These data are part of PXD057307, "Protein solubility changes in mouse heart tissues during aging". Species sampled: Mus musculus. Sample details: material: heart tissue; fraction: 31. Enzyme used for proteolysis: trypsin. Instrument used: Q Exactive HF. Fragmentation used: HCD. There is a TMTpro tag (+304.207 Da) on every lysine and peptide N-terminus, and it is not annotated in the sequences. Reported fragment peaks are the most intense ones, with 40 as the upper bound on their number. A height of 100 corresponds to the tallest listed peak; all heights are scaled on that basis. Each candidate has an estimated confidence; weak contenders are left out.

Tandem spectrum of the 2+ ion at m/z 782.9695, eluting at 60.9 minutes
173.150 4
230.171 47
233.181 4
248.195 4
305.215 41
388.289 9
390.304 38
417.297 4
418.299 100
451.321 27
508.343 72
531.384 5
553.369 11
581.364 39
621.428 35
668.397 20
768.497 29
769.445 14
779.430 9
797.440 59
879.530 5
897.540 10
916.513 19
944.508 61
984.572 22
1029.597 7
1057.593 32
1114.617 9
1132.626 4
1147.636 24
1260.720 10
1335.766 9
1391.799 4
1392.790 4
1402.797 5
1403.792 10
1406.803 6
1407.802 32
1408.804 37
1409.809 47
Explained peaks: 451.321 (y_1 +K), 508.343 (y_2 +G), 621.428 (y_3 +L), 768.497 (y_4 +F), 897.540 (y_5 +E), 984.572 (y_6 +S), 1147.636 (y_7 +Y), 418.299 (b_1 +L), 581.364 (b_2 +Y), 668.397 (b_3 +S), 797.440 (b_4 +E), 944.508 (b_5 +F), 1057.593 (b_6 +L), 1114.617 (b_7 +G), 879.530 (y_5-H2O), 779.430 (b_4-H2O), 390.304 (a_1), 553.369 (a_2), 769.445 (a_4), 916.513 (a_5), 1029.597 (a_6), 305.215 (intact tag)
Call: LYSEFLGK (0.99)
PTMs: only the fixed ones
Chemical formula: C62[13C]14H119N11[15N]4O19
Theoretical neutral mass: 1563.9158 Da
Precursor mass error: +5.5 ppm
Matched intensity: 74%
Backbone bonds with an ion: 7 of 7
Observed mass: 1563.924 Da
Order not fixed by the main ion series: none